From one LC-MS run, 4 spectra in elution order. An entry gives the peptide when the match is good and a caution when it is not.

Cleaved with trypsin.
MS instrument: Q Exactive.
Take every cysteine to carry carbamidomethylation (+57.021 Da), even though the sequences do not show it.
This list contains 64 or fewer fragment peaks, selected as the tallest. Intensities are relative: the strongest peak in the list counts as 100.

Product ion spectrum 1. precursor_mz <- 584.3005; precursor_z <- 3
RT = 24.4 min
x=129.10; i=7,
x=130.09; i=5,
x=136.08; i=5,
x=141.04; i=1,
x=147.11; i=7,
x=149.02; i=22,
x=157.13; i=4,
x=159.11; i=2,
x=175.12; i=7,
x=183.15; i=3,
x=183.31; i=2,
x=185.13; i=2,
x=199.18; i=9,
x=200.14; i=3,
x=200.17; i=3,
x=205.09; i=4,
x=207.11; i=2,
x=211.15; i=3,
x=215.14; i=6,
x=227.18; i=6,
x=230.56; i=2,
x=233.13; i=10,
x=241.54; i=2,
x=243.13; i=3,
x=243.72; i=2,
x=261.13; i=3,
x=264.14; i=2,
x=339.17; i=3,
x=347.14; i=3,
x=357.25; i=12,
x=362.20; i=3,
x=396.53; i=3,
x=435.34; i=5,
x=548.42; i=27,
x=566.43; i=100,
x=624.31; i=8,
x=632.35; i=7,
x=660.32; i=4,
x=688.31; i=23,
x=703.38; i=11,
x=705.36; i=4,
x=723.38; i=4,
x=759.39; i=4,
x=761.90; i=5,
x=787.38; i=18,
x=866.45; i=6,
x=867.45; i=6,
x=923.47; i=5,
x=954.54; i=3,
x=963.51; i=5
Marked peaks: {"y1-H2O": 129.10, "y1-NH3": 130.09, "imm(Y)": 136.08, "y1": 147.11, "internal-ASGM": 347.14, "y3": 357.25, "b6-CH4SO": 624.31, "y6": 632.35, "a6": 660.32, "b6": 688.31, "y7": 703.38, "b7-CH4SO": 723.38, "a7": 759.39, "b7": 787.38, "y8": 866.45, "y8 isotope": 867.45, "y9": 963.51}
Best match: RPM(+15.99)ASEVPYASGMPIK via the M+1 peak
Probability: 0.85
Competing matches: something unlisted, probability 0.15

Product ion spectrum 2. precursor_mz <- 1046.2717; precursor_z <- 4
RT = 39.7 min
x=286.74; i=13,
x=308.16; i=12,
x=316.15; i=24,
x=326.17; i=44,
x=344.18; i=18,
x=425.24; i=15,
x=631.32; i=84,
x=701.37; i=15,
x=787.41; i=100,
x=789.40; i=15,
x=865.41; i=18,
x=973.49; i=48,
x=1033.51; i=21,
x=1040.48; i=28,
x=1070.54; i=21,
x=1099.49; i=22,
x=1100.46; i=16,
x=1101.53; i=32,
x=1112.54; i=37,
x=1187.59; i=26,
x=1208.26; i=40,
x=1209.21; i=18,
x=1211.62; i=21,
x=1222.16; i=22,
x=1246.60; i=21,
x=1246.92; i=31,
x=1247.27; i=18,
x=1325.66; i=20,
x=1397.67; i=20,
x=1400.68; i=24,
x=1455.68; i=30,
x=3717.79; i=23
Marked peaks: {"internal-TVD": 316.15, "b3-H2O": 326.17, "b3": 344.18, "b4-H2O": 425.24, "y6": 631.32, "y8": 787.41, "y9": 973.49, "y10": 1101.53, "y20²⁺": 1112.54, "y33³⁺": 1208.26, "y34³⁺": 1246.60, "b13": 1325.66}
Best match: ELTVDPTAAGDVRPIM(+15.99)HHPPNQIDDLETQWGVGSSPQR via the M+2 peak
Probability: 0.55
Competing matches: something unlisted, probability 0.45

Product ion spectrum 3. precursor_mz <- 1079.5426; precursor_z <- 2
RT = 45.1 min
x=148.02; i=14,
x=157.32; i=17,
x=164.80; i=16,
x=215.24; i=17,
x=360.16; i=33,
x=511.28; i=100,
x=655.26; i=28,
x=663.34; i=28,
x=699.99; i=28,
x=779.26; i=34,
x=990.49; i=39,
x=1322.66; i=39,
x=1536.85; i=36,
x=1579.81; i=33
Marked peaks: {"b3": 360.16, "y4": 511.28, "y8": 990.49}
Best match: IMDYSLLMSIHNIDHAQR via the M+1 peak
Probability: 0.60
Competing matches: something unlisted, probability 0.40

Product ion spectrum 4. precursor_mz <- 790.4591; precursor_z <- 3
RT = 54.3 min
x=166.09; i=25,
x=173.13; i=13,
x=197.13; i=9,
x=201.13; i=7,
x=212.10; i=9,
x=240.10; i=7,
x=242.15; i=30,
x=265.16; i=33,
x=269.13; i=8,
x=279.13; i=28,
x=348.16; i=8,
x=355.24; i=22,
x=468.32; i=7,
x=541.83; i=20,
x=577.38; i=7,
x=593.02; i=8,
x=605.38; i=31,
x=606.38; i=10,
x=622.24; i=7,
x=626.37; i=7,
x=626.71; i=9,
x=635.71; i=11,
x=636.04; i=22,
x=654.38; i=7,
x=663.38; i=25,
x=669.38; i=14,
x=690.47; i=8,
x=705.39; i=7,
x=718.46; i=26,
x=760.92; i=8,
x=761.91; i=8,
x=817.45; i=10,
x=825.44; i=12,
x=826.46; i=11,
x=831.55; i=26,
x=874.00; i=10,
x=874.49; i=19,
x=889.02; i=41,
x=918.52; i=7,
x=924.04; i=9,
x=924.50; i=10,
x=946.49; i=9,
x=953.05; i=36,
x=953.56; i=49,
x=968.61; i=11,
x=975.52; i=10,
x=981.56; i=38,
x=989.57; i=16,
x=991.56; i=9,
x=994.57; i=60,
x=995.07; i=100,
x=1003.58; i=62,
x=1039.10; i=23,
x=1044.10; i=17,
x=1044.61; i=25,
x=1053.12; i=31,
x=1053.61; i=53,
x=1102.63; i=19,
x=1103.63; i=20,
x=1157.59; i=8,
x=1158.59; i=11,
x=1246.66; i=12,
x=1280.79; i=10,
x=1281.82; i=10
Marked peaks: {"y1": 166.09, "internal-TV-CO": 173.13, "internal-TV": 201.13, "b3": 242.15, "y2": 265.16, "b4": 355.24, "b5": 468.32, "b10²⁺": 541.83, "a6": 577.38, "b6": 605.38, "a7": 690.47, "b7": 718.46, "y14-H2O²⁺": 817.45, "y14²⁺": 826.46, "b8": 831.55, "y15-H2O²⁺": 874.00, "y15-NH3²⁺": 874.49, "b16²⁺": 889.02, "b17²⁺": 953.05, "b17²⁺ isotope": 953.56, "b9": 968.61, "b18-H2O²⁺": 994.57, "b18-NH3²⁺": 995.07, "b18²⁺": 1003.58, "b19-H2O²⁺": 1044.10, "b19-NH3²⁺": 1044.61, "b19²⁺": 1053.12, "b20²⁺": 1102.63, "b12": 1280.79}
Best match: AAVLLHLLHNVVRPQDQTVVF
Probability: 0.99
Competing matches: -